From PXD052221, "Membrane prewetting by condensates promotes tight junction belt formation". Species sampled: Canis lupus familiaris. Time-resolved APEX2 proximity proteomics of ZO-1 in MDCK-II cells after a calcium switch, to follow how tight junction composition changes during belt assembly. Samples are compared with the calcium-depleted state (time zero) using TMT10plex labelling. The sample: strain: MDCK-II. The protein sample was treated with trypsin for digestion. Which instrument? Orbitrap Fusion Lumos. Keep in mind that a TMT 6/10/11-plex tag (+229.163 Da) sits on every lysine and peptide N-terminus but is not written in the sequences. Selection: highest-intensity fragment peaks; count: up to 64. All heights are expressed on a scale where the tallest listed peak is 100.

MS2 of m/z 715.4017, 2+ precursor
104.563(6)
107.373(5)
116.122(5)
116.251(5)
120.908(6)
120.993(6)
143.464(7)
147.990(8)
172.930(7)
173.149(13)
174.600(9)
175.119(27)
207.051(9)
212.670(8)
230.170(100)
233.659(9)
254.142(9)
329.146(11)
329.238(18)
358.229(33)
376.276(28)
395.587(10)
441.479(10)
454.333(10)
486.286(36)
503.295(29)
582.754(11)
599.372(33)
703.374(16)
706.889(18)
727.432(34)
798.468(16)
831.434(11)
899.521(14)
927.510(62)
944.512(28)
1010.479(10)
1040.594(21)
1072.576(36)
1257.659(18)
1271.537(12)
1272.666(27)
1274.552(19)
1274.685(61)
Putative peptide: QQLQAELQSR
Probability: 0.99
Elemental formula: C57[13C]4H105N18[15N]O20
Calculated monoisotopic mass: 1428.7888 Da
Precursor mass error: +0.0 ppm
Matched intensity: 60%
Protein: Retinoic acid induced 14 (RAI14, A0A8C0LXK3)
Protein's organism: Canis lupus
Stretches of unproven order: Q8-S9
Annotated peaks:
| m/z | ion |
|---|---|
| 230.170 | intact tag |
| 927.510 | b(6) |
| 1072.576 | y(9) |
| 486.286 | b(2) |
| 727.432 | b(4) |
| 358.229 | b(1) |
| 599.372 | b(3) |
| 503.295 | y(4) |
| 944.512 | y(8) |
| 175.119 | y(1) |
| 1040.594 | b(7) |
| 706.889 | precursor-NH3^2+ |
| 798.468 | b(5) |
| 703.374 | y(6) |
| 899.521 | a(6) |
| 831.434 | y(7) |
| 329.146 | int(QAE) |